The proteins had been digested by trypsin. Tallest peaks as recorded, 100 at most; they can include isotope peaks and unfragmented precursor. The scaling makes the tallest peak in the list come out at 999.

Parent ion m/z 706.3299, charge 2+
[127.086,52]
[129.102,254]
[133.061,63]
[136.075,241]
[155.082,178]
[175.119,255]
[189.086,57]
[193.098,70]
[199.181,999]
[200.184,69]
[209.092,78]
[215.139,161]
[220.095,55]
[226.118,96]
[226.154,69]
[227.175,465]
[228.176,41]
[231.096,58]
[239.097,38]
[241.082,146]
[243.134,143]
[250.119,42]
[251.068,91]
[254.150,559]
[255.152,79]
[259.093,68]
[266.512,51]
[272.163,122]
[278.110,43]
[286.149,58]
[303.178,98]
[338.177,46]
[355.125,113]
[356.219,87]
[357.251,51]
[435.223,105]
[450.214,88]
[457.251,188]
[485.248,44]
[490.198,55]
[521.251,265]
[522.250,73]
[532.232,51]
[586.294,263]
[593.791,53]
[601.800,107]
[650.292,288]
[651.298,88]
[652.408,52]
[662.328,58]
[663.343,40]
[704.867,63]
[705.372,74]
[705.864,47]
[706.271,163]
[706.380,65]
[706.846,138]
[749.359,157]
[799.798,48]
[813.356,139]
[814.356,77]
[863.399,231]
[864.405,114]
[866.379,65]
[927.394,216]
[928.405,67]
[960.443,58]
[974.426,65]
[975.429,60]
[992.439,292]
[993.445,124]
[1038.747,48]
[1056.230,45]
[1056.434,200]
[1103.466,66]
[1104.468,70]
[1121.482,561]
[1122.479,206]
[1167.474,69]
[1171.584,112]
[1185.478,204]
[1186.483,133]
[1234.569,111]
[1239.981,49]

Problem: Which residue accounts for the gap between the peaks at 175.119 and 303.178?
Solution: With a residue mass of 128.059, glutamine (Q) matches the gap of 128.059.

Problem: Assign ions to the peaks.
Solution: y1 +R = 175.119, y2 +Q = 303.178, y3 +M(ox) = 450.214, y4 +A = 521.251, y5 +E = 650.292, y6 +Y = 813.356, y7 +N = 927.394, y8 +E = 1056.434, y9 +E = 1185.478, b2 +IL = 227.175, b3 +E = 356.219, y2-NH3 = 286.149, y4-CH4SO = 457.251, y5-CH4SO = 586.294, y6-CH4SO = 749.359, y7-CH4SO = 863.399, y8-CH4SO = 992.439, y9-CH4SO = 1121.482, y9-H2O = 1167.474, y10-CH4SO = 1234.569, a2 = 199.181, Y immonium = 136.075, a2 isotope = 200.184, b2 isotope = 228.176, y4 isotope = 522.250, y5 isotope = 651.298, y6 isotope = 814.356, y7-CH4SO isotope = 864.405, y7 isotope = 928.405, y8-CH4SO isotope = 993.445, y9-CH4SO isotope = 1122.479, y9 isotope = 1186.483

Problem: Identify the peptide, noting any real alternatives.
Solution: ILEENYEAM(ox)QR (secure, 99%)

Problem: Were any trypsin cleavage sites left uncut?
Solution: No, none.

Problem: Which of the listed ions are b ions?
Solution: b2 and b3.